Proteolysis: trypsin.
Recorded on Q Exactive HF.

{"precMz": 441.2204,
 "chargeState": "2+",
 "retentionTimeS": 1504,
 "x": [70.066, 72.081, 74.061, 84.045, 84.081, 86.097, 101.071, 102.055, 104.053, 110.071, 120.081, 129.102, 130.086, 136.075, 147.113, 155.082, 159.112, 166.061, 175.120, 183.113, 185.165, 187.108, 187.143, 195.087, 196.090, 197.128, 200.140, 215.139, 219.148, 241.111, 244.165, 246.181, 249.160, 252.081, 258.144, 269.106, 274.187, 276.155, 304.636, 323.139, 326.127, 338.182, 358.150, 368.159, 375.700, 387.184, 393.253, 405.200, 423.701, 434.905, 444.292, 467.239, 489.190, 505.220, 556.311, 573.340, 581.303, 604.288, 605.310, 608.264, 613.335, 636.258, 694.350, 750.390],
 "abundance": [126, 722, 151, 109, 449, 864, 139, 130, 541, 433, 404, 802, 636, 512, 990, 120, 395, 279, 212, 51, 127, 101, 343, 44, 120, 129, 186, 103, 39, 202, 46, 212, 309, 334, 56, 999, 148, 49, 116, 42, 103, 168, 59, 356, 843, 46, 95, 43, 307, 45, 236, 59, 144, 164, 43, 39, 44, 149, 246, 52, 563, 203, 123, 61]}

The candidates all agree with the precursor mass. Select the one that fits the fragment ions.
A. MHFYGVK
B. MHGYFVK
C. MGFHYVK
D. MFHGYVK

B
Matched b and y fragment ions: 7 for A, 11 for B, 5 for C and 5 for D.

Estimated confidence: 0.99
Labelled peaks: {"immonium V": 72.081, "immonium K-NH3": 84.081, "immonium M": 104.053, "immonium H": 110.071, "immonium F": 120.081, "y1-H2O": 129.102, "y1-NH3": 130.086, "immonium Y": 136.075, "y1": 147.113, "int HG": 195.087, "a2": 241.111, "y2": 246.181, "b2": 269.106, "b3": 326.127, "int HGY": 358.150, "int GYF": 368.159, "y6^2": 375.700, "y3": 393.253, "b4": 489.190, "int HGYF": 505.220, "y4": 556.311, "a5": 608.264, "y5": 613.335, "b5": 636.258, "y6": 750.390}